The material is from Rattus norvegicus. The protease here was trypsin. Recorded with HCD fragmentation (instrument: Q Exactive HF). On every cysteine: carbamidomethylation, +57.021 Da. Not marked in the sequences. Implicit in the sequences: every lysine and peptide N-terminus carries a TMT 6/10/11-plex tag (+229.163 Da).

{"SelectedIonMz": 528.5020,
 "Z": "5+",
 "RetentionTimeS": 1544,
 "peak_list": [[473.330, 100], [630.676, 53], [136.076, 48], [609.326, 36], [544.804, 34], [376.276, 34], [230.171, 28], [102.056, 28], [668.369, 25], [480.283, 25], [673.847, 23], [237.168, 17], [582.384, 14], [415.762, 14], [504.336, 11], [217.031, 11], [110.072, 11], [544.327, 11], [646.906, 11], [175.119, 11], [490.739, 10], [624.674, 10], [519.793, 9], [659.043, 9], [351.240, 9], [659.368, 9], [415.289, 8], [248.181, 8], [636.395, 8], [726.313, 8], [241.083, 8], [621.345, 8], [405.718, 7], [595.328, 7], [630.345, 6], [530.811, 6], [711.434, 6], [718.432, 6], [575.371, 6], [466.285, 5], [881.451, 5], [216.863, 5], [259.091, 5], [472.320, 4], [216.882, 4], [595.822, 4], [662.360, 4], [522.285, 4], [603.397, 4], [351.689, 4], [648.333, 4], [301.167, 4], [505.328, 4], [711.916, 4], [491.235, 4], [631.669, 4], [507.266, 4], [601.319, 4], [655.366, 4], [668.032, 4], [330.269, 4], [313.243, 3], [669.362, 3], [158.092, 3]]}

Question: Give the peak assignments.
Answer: y1 at 376.276; y2 at 473.330; y2++ at 237.168; y3 at 636.395; y6++ at 582.384; y7++ at 646.906; b3++ at 351.240; b4++ at 415.762; b5++ at 480.283; b6++ at 544.804; b7++ at 609.326; b8++ at 673.847; b11+++ at 630.676; b12+++ at 668.369; int. EE-H2O at 241.083; int. EE at 259.091; int. GK at 415.289; int. GKE at 544.327; imm. E at 102.056; imm. Y at 136.076; tag ion at 230.171

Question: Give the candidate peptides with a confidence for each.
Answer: GGKEEEEEEGKIYPK (very strong, 99%)

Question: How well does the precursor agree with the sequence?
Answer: The error is +2.4 ppm relative to the theoretical m/z of 528.5007.

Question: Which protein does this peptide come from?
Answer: Secretogranin-1 (Chgb, O35314), residues 159 to 173.

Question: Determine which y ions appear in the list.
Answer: y1, y2, y3, y6 and y7.